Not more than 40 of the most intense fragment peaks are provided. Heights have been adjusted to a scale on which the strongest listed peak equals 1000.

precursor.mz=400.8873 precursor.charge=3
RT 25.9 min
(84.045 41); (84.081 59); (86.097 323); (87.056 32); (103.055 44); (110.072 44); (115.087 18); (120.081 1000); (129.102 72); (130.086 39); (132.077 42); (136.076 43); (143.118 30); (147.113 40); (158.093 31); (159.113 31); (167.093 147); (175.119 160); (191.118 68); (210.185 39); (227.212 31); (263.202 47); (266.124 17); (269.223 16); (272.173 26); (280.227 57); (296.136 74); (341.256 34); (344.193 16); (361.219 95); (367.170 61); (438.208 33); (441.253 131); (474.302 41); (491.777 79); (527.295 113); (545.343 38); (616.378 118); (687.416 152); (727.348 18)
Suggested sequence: FATH(cam)AAALSVR 90%
Modified residues: carbamidomethylation on H4 | Chemical formula: C53H85N17O15 | Monoisotopic mass: 1199.6411 Da | Explained intensity: 75% | Bond coverage: 9 of 10 | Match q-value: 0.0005 | Taxon: Homo sapiens | Precursor neutral mass: 1199.640 Da | Residues the ladder does not order: S9-V10
Ions assigned:
(84.045 41) [unknown]; (84.081 59) [unknown]; (86.097 323) [imm(L/I)]; (87.056 32) [unknown]; (103.055 44) [unknown]; (110.072 44) [imm(H)]; (115.087 18) [unknown]; (120.081 1000) [imm(F)]; (129.102 72) [unknown]; (130.086 39) [unknown]; (132.077 42) [unknown]; (136.076 43) [unknown]; (143.118 30) [unknown]; (147.113 40) [unknown]; (158.093 31) [y1-NH3]; (159.113 31) [unknown]; (167.093 147) [unknown]; (175.119 160) [y1]; (191.118 68) [a2]; (210.185 39) [unknown]; (227.212 31) [unknown]; (263.202 47) [unknown]; (266.124 17) [int(H(cam)A)]; (269.223 16) [unknown]; (272.173 26) [unknown]; (280.227 57) [unknown]; (296.136 74) [int(TH(cam))]; (341.256 34) [unknown]; (344.193 16) [y3-NH3]; (361.219 95) [y3]; (367.170 61) [int(ATH(cam))]; (438.208 33) [int(ATH(cam)A)]; (441.253 131) [y8++]; (474.302 41) [y4]; (491.777 79) [y9++]; (527.295 113) [y10++]; (545.343 38) [y5]; (616.378 118) [y6]; (687.416 152) [y7]; (727.348 18) [b7]

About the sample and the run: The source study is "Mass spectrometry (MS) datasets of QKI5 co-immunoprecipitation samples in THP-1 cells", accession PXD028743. Taxonomy: Homo sapiens. Sample details: strain: THP-1; material: nuclear lysate; treatment: anti-QKI5 immunoprecipitation. Cleaved with trypsin. The measurements used Q Exactive as the mass spectrometer and HCD for fragmentation.